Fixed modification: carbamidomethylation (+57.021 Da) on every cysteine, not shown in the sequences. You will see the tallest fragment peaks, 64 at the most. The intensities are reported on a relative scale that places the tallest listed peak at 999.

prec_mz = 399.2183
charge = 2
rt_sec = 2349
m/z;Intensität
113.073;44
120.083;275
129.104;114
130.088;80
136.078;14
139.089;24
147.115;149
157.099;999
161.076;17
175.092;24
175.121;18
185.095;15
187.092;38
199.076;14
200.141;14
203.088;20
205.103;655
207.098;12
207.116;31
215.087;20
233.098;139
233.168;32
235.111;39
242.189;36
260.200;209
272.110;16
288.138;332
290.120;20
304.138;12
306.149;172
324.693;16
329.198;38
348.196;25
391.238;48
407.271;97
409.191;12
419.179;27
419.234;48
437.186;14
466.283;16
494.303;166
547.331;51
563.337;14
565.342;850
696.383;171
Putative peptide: TMASFLK (0.99)
Cleavages seen: 6 of 6
Organism: Homo sapiens
Precursor neutral mass: 796.422 Da
Residues the ladder does not order: none
Peak labels:
147.115 → y1
260.200 → y2
407.271 → y3
494.303 → y4
565.342 → y5
696.383 → y6
233.098 → b2
304.138 → b3
129.104 → y1-H2O
130.088 → y1-NH3
242.189 → y2-H2O
547.331 → y5-H2O
215.087 → b2-H2O
205.103 → a2
175.092 → int(MA-CO)
203.088 → int(MA)
207.116 → int(SF-CO)
235.111 → int(SF)
272.110 → int(MAS-H2O)
288.138 → int(ASF-H2O)
290.120 → int(MAS)
306.149 → int(ASF)
348.196 → int(SFL)
419.234 → int(ASFL)
120.083 → immonium F

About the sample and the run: Sample: Homo sapiens. These are HCD spectra.